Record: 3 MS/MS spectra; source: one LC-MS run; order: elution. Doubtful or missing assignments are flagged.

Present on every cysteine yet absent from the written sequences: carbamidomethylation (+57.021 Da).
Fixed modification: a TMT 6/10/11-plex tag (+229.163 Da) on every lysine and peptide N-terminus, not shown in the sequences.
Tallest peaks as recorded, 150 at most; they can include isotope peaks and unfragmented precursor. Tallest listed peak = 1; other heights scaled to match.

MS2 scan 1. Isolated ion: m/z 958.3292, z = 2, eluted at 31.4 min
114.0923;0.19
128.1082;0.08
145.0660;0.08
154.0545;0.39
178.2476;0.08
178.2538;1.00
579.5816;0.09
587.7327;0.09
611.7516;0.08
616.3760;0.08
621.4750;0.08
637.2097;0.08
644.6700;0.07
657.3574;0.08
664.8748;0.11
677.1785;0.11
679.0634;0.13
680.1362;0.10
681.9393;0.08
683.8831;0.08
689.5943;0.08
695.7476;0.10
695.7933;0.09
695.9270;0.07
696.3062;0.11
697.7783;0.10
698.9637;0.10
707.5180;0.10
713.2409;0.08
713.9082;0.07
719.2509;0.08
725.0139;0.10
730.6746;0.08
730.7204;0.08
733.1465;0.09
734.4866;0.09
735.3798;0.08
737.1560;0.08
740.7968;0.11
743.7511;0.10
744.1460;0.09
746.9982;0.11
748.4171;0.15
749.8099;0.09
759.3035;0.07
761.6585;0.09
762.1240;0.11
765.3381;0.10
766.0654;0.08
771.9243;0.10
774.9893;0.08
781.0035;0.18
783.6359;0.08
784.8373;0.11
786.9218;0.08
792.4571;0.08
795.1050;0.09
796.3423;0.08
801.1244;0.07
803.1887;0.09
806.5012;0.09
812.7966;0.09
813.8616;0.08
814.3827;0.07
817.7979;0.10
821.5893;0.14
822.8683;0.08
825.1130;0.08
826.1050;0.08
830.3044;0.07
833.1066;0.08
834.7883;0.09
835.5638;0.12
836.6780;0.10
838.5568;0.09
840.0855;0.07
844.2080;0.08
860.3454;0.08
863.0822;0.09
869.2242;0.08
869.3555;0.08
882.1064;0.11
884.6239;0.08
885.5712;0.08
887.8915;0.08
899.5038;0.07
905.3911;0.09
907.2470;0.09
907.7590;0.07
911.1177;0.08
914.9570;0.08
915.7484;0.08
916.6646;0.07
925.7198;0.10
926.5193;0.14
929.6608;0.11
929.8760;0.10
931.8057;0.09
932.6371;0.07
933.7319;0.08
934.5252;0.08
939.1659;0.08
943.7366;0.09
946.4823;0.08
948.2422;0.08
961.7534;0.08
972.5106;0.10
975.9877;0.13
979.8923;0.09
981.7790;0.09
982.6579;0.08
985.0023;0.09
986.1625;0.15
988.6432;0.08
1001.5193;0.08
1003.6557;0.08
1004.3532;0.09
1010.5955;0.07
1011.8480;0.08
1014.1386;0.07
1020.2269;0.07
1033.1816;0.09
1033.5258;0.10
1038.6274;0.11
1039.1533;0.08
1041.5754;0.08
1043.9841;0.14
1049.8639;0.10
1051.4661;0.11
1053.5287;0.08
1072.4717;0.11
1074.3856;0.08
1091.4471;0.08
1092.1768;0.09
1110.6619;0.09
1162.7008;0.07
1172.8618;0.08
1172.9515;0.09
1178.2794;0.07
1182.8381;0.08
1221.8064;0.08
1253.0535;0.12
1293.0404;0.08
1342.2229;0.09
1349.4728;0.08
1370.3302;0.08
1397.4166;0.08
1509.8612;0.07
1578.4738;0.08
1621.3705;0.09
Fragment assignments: none made
Candidates: no reliable match

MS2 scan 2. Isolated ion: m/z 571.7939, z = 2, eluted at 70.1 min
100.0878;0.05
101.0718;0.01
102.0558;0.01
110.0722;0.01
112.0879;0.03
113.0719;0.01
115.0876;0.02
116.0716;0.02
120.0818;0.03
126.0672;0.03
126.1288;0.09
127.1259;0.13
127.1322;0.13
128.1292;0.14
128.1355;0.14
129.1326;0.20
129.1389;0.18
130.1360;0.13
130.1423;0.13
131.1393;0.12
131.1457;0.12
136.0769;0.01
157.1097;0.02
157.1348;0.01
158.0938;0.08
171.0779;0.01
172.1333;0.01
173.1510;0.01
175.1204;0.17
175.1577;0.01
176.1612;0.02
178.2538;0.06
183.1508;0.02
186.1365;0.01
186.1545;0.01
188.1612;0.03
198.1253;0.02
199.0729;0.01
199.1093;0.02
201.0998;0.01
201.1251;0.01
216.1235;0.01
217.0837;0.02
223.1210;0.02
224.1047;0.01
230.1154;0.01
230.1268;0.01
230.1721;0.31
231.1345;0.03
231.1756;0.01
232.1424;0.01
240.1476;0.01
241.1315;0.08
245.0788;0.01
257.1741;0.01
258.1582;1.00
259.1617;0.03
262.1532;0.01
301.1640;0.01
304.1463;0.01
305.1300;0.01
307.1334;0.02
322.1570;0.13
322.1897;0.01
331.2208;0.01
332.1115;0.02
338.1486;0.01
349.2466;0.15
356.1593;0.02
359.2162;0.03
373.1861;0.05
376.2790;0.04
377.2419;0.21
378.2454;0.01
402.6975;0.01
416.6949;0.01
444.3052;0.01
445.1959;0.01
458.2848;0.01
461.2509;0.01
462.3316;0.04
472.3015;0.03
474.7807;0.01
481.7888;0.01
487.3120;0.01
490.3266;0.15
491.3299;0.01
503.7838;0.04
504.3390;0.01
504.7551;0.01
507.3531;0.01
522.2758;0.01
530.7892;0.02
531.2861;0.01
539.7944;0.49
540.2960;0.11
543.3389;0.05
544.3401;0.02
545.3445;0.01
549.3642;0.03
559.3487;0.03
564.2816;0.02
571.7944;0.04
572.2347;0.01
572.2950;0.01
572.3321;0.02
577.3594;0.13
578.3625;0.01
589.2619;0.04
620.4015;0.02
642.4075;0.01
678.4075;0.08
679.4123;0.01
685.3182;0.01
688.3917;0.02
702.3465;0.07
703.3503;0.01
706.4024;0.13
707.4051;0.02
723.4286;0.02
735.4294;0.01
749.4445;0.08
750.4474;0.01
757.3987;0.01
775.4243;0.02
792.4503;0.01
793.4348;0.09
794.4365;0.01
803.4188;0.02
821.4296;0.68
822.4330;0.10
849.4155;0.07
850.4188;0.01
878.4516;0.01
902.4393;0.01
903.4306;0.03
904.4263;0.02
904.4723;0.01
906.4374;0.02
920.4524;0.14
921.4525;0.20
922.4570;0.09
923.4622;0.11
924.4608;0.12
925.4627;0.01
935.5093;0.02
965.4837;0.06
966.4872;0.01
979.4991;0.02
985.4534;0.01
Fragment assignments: 102.0558 -> E immonium | 112.0879 -> R-NH3 immonium | 120.0818 -> F immonium | 126.1288 -> reporter ion | 127.1259 -> reporter ion | 127.1322 -> reporter ion | 128.1292 -> reporter ion | 128.1355 -> reporter ion | 129.1326 -> reporter ion | 129.1389 -> reporter ion | 130.1360 -> reporter ion | 130.1423 -> reporter ion | 131.1393 -> reporter ion | 131.1457 -> reporter ion | 157.1097 -> y1-H2O | 158.0938 -> y1-NH3 | 175.1204 -> y1 | 230.1721 -> intact tag | 231.1756 -> intact tag M+1 | 258.1582 -> y2-CH4SO | 259.1617 -> y2-CH4SO M+1 | 304.1463 -> y2-H2O | 305.1300 -> y2-NH3 | 322.1570 -> y2 | 332.1115 -> internal-SED | 349.2466 -> a1 | 373.1861 -> y3-CH4SO | 377.2419 -> b1 | 378.2454 -> b1 M+1 | 445.1959 -> internal-LSED | 462.3316 -> a2 | 490.3266 -> b2 | 491.3299 -> b2 M+1 | 539.7944 -> p-CH4SO++ | 540.2960 -> p-CH4SO++ M+1 | 549.3642 -> a3 | 559.3487 -> b3-H2O | 571.7944 -> p++ | 572.2950 -> p++ M+1 | 577.3594 -> b3 | 578.3625 -> b3 M+1 | 589.2619 -> y5-CH4SO | 678.4075 -> a4 | 679.4123 -> a4 M+1 | 688.3917 -> b4-H2O | 702.3465 -> y6-CH4SO | 703.3503 -> y6-CH4SO M+1 | 706.4024 -> b4 | 707.4051 -> b4 M+1 | 793.4348 -> a5 | 794.4365 -> a5 M+1 | 803.4188 -> b5-H2O | 821.4296 -> b5 | 822.4330 -> b5 M+1 | 904.4723 -> b6-CH4SO
Candidates:
1. FLSEDM(ox)R (prob. 85%)
Matched intensity: 73%
Backbone bonds with an ion: 6 of 6
From protein: Uncharacterized protein (Dhaf_2923, B8FYM3)
Residues the ladder does not order: none

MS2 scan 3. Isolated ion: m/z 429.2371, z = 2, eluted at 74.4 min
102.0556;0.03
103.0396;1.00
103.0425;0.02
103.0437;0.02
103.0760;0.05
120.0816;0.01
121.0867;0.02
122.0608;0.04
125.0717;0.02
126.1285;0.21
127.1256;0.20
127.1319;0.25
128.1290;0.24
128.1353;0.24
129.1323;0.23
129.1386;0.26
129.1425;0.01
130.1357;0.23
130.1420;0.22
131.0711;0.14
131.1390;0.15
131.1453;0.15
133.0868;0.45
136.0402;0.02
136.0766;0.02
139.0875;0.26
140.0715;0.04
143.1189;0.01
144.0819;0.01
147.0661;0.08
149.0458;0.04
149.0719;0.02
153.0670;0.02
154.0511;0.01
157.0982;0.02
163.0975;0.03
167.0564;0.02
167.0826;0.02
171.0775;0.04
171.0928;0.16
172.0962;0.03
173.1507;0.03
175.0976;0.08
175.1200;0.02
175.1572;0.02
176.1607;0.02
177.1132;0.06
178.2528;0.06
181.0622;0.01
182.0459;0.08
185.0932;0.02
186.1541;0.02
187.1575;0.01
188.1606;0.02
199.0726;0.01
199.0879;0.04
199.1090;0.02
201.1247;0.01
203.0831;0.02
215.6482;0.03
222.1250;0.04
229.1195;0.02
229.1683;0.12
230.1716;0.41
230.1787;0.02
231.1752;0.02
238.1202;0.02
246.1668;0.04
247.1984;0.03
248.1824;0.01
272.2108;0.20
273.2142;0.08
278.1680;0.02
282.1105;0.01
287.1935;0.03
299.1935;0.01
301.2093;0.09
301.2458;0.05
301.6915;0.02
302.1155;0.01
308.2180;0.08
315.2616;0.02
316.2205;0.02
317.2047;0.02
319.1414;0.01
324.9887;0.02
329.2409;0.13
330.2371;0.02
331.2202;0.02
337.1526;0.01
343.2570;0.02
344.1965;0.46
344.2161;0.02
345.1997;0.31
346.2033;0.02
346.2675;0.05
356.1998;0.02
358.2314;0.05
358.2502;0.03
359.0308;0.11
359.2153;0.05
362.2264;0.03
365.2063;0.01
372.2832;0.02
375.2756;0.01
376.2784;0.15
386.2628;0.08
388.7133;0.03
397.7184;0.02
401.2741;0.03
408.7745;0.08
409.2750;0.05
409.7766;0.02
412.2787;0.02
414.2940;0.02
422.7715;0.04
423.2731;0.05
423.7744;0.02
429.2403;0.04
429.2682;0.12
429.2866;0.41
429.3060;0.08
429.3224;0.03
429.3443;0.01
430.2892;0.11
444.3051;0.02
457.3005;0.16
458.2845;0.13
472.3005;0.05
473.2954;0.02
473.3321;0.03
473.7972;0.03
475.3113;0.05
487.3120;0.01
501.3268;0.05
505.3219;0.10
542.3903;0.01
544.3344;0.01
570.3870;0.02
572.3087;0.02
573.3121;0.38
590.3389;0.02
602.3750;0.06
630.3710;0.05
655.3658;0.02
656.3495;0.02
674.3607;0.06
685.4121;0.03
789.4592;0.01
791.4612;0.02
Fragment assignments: none made
Candidates: not identified

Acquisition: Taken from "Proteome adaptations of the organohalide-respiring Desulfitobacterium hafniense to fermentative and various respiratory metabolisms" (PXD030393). The sample comes from Desulfitobacterium hafniense DCB-2. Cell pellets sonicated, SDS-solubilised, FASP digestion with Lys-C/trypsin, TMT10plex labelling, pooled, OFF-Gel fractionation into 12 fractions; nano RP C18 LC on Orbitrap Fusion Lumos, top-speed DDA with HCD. Recorded for this sample: strain: DCB-2; material: cells; extract: OFF-Gel peptide fraction; fraction: 01. The protease here was trypsin. Acquisition details: instrument Orbitrap Fusion Lumos, fragmentation HCD.